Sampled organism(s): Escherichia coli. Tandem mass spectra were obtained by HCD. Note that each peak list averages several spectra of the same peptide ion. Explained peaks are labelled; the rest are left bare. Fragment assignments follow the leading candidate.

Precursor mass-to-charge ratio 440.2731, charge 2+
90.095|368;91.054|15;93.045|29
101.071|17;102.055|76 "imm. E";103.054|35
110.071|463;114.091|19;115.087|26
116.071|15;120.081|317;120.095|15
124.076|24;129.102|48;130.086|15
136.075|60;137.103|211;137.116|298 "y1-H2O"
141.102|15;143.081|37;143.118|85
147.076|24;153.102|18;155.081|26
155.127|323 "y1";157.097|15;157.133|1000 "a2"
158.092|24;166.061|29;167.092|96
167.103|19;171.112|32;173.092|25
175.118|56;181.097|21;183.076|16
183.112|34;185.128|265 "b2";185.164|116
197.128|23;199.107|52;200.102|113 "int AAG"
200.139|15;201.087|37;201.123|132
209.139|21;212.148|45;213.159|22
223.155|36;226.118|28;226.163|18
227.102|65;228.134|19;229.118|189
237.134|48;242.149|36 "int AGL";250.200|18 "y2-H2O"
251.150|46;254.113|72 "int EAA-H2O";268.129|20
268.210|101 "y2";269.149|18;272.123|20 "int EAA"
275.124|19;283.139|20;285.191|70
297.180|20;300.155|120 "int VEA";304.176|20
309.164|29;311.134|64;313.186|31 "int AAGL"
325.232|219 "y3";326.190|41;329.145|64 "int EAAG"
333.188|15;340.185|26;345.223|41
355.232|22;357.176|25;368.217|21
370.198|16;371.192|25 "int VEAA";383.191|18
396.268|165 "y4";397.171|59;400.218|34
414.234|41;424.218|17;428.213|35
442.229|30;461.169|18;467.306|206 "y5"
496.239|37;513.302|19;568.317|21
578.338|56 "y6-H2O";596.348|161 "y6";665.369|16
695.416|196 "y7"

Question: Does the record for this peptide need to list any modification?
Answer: Yes. Modification(s): a heavy SILAC label on K9.

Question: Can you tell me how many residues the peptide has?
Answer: The peptide is 9 residues long.

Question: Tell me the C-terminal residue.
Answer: K (lysine).

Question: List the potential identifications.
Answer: AIVEAAGLK[Label:13C(6)15N(2)], very high

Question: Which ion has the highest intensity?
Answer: The ion a2 accounts for m/z 157.133: the first 2 residues (AI), charge 1+, minus CO.

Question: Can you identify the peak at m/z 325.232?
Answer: The signal at m/z 325.232 is annotated y3: the last 3 residues (GLK), charge 1+.

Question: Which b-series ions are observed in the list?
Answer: b2.

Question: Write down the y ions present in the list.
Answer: y1, y2, y3, y4, y5, y6 and y7.